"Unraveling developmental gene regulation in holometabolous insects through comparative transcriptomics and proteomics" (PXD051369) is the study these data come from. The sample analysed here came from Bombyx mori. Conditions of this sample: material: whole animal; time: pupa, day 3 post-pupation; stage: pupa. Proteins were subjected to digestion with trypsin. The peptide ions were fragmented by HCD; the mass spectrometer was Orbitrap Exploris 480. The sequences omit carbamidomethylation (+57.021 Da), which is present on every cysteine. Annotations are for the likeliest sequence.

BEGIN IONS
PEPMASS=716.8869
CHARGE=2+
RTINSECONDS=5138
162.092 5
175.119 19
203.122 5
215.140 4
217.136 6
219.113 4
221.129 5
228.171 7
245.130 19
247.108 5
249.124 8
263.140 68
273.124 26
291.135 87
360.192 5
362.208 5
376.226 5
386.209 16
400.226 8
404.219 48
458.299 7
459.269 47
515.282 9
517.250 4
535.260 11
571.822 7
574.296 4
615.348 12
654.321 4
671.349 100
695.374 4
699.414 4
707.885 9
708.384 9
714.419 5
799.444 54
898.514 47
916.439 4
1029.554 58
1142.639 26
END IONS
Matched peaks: 175.12 y1; 459.27 y4; 574.30 y5; 671.35 y6; 799.44 y7; 400.23 y7++; 898.51 y8; 1029.55 y9; 515.28 y9++; 1142.64 y10; 571.82 y10++; 291.14 b2; 404.22 b3; 535.26 b4; 654.32 y6-NH3; 273.12 b2-H2O; 386.21 b3-H2O; 517.25 b4-H2O; 263.14 a2; 376.23 a3; 707.89 precursor-H2O++; 217.14 IM-CO internal; 228.17 VK internal; 245.13 IM internal; 708.38 precursor-H2O++ 13C
Putative peptide: [Acetyl]-TFIMVKPDGVQR (75%)